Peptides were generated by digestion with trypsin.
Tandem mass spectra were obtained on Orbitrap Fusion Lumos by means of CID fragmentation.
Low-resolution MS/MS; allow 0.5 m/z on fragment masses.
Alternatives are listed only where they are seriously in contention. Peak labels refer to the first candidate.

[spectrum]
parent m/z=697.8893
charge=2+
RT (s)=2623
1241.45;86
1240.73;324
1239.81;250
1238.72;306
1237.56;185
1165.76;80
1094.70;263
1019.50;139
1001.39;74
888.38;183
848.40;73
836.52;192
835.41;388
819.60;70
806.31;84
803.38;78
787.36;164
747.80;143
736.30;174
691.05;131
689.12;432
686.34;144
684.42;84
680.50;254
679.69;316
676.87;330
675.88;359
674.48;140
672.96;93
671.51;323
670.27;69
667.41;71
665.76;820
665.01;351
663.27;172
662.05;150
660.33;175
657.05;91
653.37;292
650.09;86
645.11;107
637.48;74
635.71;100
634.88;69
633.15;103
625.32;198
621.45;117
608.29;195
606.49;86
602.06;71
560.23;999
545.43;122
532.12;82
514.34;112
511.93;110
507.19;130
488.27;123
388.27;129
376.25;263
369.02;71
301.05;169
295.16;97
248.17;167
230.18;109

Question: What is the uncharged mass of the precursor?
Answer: The m/z less the proton mass (1.00728), all multiplied by 2, is 1393.764 Da.

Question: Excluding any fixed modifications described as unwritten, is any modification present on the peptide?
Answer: Yes. Reportable: a TMT 6/10/11-plex tag on the N-terminus and a TMT 6/10/11-plex tag on K9.

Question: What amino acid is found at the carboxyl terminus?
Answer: Lysine, K.

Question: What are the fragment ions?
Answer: 301.05 = b1; 376.25 = y1; 388.27 = b2; 507.19 = y2; 560.23 = b4; 608.29 = y3; 689.12 = parent-H2O++; 736.30 = y4; 787.36 = b6; 835.41 = y5; 836.52 = y5 13C; 888.38 = b7; 1001.39 = b8-H2O; 1019.50 = b8

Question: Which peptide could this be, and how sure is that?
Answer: [+229.1629]-ASGDVQTMK[+229.1629] - 0.99

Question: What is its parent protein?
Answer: DENN domain-containing protein 4C (DENND4C, Q5VZ89), residues 1612 to 1620.

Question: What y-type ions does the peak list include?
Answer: y1, y2, y3, y4 and y5.